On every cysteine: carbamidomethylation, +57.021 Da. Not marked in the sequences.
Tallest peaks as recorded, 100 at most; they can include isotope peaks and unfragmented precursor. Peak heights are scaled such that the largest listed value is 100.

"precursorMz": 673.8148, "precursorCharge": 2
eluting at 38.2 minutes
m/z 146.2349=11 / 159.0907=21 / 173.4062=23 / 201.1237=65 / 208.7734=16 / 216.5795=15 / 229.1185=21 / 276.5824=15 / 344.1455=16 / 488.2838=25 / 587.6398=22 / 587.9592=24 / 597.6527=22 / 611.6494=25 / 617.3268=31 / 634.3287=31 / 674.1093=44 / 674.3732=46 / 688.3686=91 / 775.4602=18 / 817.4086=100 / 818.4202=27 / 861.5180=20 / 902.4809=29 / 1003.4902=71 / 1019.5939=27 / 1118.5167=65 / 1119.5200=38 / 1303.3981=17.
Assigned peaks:
488.2838  y4
617.3268  y5 +E
688.3686  y6 +A
817.4086  y7 +E
1003.4902  y8 +W
1118.5167  y9 +D
229.1185  b2 +DL
344.1455  b3 +D
201.1237  a2
159.0907  immonium W
1119.5200  y9 M+1
Top candidate: DLDWEAELAER (firm)
Modified residues: none
Calculated mass: 1345.6150 Da
Matched intensity: 56%
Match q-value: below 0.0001
Organism: Ferrimicrobium acidiphilum
Observed mass: 1345.615 Da
Residues whose order the peaks leave open: D1-L2, L8-R11

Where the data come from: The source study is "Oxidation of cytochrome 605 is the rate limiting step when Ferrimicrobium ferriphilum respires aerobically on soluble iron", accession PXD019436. The origin of the sample is Ferrimicrobium acidiphilum DSM 19497. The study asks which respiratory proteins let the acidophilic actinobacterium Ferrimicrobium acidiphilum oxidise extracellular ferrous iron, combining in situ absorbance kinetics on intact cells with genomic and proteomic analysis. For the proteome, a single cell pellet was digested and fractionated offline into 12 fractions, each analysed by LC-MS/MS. Experimental condition: strain: DSM 19497; material: cells. Enzyme: trypsin. For these measurements the instrument was Orbitrap Fusion and fragmentation was done by HCD.